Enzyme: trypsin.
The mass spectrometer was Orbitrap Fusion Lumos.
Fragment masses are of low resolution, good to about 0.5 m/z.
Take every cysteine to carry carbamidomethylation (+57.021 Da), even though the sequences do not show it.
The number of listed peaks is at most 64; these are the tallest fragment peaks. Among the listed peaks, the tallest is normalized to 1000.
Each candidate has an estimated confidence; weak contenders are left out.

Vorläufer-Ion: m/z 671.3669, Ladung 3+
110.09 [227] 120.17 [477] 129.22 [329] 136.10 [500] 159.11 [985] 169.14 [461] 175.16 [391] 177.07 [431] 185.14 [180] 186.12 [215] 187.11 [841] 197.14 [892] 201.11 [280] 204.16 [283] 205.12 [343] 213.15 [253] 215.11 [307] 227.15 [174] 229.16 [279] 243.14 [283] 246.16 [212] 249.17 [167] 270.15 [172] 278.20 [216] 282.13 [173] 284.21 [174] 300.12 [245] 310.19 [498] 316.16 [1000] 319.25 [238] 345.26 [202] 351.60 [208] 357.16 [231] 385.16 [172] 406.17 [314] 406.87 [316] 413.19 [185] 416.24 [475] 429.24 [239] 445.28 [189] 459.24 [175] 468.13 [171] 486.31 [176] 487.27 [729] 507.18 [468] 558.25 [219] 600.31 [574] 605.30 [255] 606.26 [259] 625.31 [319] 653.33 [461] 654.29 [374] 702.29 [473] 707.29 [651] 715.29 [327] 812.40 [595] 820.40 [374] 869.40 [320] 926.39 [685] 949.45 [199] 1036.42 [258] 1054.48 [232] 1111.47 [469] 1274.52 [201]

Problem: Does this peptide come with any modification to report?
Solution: The answer is no.

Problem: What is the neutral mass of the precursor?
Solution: The calculation (m/z − 1.00728) × 3 returns 2011.079 Da.

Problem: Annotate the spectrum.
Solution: 175.16 = y1+ +R; 246.16 = y2+ +A; 345.26 = y3+ +V; 416.24 = y4+ +A; 487.27 = y5+ +A; 600.31 = y6+ +L; 715.29 = y7+ +D; 812.40 = y8+ +P; 406.87 = y8++; 869.40 = y9+ +G; 926.39 = y10+ +G; 1054.48 = y12+ +GA; 1111.47 = y13+ +G; 1274.52 = y14+ +Y; 187.11 = b2+ +SV; 316.16 = b3+ +E; 429.24 = b4+ +I; 625.31 = b6+ +PV; 707.29 = b15++; 229.16 = y2-NH3+; 159.11 = a2+; 136.10 = imm Y

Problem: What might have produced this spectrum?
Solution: SVEIPVIYGGAGGPDLAAVAR (99%)